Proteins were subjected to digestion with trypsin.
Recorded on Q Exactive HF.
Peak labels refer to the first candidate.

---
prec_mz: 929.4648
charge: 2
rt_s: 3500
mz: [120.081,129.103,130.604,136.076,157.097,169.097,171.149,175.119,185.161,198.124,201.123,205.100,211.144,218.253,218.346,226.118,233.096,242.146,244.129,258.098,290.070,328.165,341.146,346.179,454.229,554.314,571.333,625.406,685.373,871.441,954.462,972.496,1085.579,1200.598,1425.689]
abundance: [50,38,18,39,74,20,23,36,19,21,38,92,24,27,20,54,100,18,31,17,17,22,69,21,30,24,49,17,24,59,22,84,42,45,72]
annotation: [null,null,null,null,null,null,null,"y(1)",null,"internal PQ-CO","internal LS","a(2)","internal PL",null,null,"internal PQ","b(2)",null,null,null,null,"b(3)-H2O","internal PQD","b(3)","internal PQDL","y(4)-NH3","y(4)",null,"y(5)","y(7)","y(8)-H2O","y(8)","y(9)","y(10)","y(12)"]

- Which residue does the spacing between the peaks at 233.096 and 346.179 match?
  Observed difference: 113.083. Matching residue: leucine or isoleucine (L/I). Residue mass: 113.084.

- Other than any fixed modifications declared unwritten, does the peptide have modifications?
  No, nothing to report.

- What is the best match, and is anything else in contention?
  TMLSPQDLTGENPLWR, confident

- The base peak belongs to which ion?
  At m/z 233.096 the ion is b(2), which denotes the first 2 residues (TM), charge 1+.